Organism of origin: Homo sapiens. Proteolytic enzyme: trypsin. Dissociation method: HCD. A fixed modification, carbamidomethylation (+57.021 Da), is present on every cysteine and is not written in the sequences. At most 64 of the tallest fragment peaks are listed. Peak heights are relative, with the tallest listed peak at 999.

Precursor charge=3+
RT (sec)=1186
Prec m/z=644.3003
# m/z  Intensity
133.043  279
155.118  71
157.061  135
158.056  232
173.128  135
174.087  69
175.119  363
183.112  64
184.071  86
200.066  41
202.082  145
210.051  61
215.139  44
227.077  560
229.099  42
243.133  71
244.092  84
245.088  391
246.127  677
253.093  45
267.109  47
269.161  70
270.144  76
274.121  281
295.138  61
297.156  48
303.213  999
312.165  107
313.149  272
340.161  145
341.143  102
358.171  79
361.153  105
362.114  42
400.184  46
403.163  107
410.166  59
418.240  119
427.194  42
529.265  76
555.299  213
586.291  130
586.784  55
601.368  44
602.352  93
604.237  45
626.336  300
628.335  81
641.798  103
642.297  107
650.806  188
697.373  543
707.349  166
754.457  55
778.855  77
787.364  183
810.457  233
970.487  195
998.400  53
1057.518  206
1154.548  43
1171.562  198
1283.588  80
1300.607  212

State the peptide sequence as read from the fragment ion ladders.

The neutral mass of the precursor (m/z 644.3003, 3+) is 1929.879 Da.

Beginning at water plus a proton (19.018), read the y ions from the C-terminus:
y1 175.119: +156.101 = R
y2 303.213: +128.094 = K
y3 418.240: +115.027 = D
y4 555.299: +137.059 = H
y5 626.336: +71.037 = A
y6 697.373: +71.037 = A
y7 810.457: +113.084 = L/I
y8 970.487: +160.030 = C(+57.02)
y9 1057.518: +87.031 = S
y10 1171.562: +114.044 = N
y11 1300.607: +129.045 = E
The gap from the last y ion to the whole peptide (MH+) is 630.28, which corresponds to a stretch that the mass alone does not identify

b ions, from the N-terminus, starting at a proton (1.007):
b1 158.056: +157.049 = N with the terminal +43.01
b2 245.088: +87.032 = S
b3 358.171: +113.083 = L/I

The complement of y 1300.607 lies 273.12 from b 358.171: maybe C(+57.02) + L/I, or S + W; order not shown

Together the steps give (+43.01)-NSL(273.12 Da)ENSCLAAHDKR, with each open stretch written as its mass. Leu and Ile weigh the same, so both are written L.

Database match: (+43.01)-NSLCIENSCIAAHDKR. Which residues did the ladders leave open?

273.12 Da is C(+57.02)I, whose residues add up to 273.115.
Peptide mass: 1929.879 Da (calculated).

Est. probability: 0.99
Explained peaks: y1 = 175.119, y2 = 303.213, y3 = 418.240, y4 = 555.299, y5 = 626.336, y6 = 697.373, y7 = 810.457, y8 = 970.487, y9 = 1057.518, y9^2 = 529.265, y10 = 1171.562, y11 = 1300.607, y11^2 = 650.806, y12^2 = 707.349, y13^2 = 787.364, b1 = 158.056, b2 = 245.088, b3 = 358.171, y11-NH3 = 1283.588, y11-H2O^2 = 641.798, y11-NH3^2 = 642.297, y13-NH3^2 = 778.855, b2-H2O = 227.077, b3-H2O = 340.161, b3-NH3 = 341.143, int NS-CO = 174.087, int NS-H2O = 184.071, int NS = 202.082, int IE-CO = 215.139, int IE = 243.133, int EN = 244.092, int LC-CO = 246.127, int HD = 253.093, int LC = 274.121, int SLC = 361.153, int NSC = 362.114, int CIE = 403.163, imm C(cam) = 133.043